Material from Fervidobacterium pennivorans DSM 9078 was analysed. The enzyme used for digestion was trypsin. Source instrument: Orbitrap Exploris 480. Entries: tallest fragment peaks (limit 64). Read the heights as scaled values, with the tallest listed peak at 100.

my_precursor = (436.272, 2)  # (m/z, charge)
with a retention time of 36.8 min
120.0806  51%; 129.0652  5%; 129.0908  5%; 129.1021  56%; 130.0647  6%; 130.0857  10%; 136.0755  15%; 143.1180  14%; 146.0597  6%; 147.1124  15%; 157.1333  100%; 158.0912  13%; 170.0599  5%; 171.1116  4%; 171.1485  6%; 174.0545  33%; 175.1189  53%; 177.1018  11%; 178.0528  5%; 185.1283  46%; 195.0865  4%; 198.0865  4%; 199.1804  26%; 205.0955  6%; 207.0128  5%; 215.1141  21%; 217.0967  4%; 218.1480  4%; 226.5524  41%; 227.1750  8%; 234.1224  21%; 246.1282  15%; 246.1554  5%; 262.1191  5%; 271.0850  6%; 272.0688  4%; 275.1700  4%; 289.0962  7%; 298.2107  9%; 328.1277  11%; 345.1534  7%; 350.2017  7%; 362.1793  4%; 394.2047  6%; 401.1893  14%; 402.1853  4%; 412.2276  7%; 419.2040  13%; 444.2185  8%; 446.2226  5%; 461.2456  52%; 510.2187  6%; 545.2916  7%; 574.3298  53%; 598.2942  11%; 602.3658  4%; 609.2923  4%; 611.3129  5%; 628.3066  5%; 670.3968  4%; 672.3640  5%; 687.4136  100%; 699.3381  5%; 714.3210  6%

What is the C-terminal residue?
R = arginine.

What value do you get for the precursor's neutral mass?
Neutral mass = 2 × (m/z − 1.00728) = 870.529 Da.

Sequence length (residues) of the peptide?
Residues: 8.

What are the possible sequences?
AILINTAR
Probability correct: 98%

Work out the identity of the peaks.
ion	m/z
a2	157.1333
y1-NH3	158.0912
y1	175.1189
b2	185.1283
internal IL-CO	199.1804
internal IL	227.1750
y2	246.1554
b3	298.2107
y4-NH3	444.2185
y4	461.2456
y5	574.3298
y6	687.4136

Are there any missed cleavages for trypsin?
Missed sites: 0.

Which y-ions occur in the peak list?
y1, y2, y4, y5 and y6.

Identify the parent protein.
Lactate dehydrogenase-like oxidoreductase (Ferpe_0663, H9UB98), residues 234 to 241.